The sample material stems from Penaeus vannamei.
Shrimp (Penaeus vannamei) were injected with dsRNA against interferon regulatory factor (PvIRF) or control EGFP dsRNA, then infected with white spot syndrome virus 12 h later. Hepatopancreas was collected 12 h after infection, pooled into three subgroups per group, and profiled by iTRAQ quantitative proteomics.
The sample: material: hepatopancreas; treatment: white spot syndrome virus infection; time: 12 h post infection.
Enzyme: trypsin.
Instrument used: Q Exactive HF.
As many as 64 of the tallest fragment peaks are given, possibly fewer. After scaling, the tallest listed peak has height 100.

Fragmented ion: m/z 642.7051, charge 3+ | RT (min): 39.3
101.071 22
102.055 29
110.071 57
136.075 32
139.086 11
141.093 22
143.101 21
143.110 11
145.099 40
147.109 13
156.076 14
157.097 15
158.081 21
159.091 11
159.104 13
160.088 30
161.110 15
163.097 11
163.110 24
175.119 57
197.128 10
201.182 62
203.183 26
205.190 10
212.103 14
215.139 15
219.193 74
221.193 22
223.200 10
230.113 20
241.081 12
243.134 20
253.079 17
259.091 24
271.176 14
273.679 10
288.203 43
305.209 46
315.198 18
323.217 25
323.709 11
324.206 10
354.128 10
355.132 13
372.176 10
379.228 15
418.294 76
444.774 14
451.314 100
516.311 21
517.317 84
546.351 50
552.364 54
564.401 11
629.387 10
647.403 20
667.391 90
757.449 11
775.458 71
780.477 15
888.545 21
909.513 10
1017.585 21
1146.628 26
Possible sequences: {"(+304.21)-IQTQIEELN(+0.98)TK(+304.21)": "99%"}
Chemical formula: C70[13C]14H144N20[15N]2O28; Calculated mass: 1925.0931 Da; Share of listed intensity explained: 37%; Cleavages seen: 10 of 10; Protein's organism: Penaeus vannamei
Annotation:
101.071 22 Imm-Q
102.055 29 Imm-E
110.071 57 ?
136.075 32 ?
139.086 11 ?
141.093 22 ?
143.101 21 ?
143.110 11 ?
145.099 40 ?
147.109 13 ?
156.076 14 ?
157.097 15 ?
158.081 21 ?
159.091 11 ?
159.104 13 ?
160.088 30 ?
161.110 15 ?
163.097 11 ?
163.110 24 ?
175.119 57 ?
197.128 10 ?
201.182 62 ?
203.183 26 ?
205.190 10 ?
212.103 14 ?
215.139 15 ?
219.193 74 ?
221.193 22 ?
223.200 10 ?
230.113 20 ?
241.081 12 ?
243.134 20 ?
253.079 17 ?
259.091 24 ?
271.176 14 ?
273.679 10 ?
288.203 43 ?
305.209 46 ?
315.198 18 ?
323.217 25 ?
323.709 11 ?
324.206 10 ?
354.128 10 ?
355.132 13 ?
372.176 10 internal-IEE
379.228 15 ?
418.294 76 b1
444.774 14 ?
451.314 100 y1
516.311 21 ?
517.317 84 ?
546.351 50 b2
552.364 54 y2
564.401 11 ?
629.387 10 b3-H2O
647.403 20 b3
667.391 90 y3
757.449 11 b4-H2O
775.458 71 b4
780.477 15 y4
888.545 21 b5
909.513 10 y5
1017.585 21 b6
1146.628 26 b7